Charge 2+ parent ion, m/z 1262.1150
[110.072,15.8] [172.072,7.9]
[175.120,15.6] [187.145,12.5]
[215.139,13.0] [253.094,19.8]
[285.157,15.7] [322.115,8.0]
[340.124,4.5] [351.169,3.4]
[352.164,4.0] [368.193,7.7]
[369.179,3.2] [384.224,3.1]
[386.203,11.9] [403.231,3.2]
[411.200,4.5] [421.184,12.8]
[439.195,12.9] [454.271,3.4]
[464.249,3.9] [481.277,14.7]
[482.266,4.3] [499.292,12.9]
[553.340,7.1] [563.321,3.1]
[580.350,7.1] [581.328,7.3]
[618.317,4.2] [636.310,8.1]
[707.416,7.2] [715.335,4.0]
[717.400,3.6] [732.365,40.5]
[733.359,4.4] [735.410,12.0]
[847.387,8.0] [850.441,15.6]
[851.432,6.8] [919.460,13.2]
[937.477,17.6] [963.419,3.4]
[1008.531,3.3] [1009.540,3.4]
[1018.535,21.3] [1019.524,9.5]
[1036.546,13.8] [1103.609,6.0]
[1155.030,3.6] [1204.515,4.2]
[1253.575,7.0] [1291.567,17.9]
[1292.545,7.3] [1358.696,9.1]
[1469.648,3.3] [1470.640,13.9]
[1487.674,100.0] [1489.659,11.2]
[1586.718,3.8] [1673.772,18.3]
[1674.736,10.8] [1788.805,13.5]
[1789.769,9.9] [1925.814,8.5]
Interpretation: TIGNLVHDSVPVSNNEDNNTVER
Assignment confidence: probable
Formula: C103H167N33O41; Precursor error: +6.2 ppm; Source protein: Serine--tRNA ligase, cytoplasmic (NCU01443, Q7RWF9); Species: Neurospora crassa; Observed mass: 2522.215 Da; Order not fixed by the main ion series: T1-I2, G3-N4, P11-V12, N14-E16, N19-T20, V21-E22
Matched peaks:
  175.120 y1
  403.231 y3
  618.317 y5
  732.365 y6
  847.387 y7
  1204.515 y10
  1291.567 y11
  1487.674 y13
  1586.718 y14
  1673.772 y15
  1788.805 y16
  963.419 y17 2+
  1155.030 y21 2+
  215.139 b2
  386.203 b4
  499.292 b5
  735.410 b7
  850.441 b8
  937.477 b9
  1036.546 b10
  715.335 y6-NH3
  1469.648 y13-H2O
  1470.640 y13-NH3
  368.193 b4-H2O
  369.179 b4-NH3
  481.277 b5-H2O
  482.266 b5-NH3
  580.350 b6-H2O
  581.328 b6-NH3
  717.400 b7-H2O
  919.460 b9-H2O
  1018.535 b10-H2O
  1019.524 b10-NH3
  187.145 a2
  707.416 a7
  1253.575 precursor-NH3 2+
  172.072 int(GN)
  253.094 int(HD)
  285.157 int(IGN)
  322.115 int(HDS-H2O)
  340.124 int(HDS)
  352.164 int(VHD)
  384.224 int(GNLV)
  439.195 int(VHDS)
  110.072 imm. H

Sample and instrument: Sample: Neurospora crassa. Sample details: strain: FGSC 2489; genotype: wild type; medium: Vogel's salts, pre-grown on 2% sucrose; treatment: cellobiose; dose: 0.5%; time: 2 minute. The peptides result from digestion with trypsin. Note that the instrument was Q Exactive.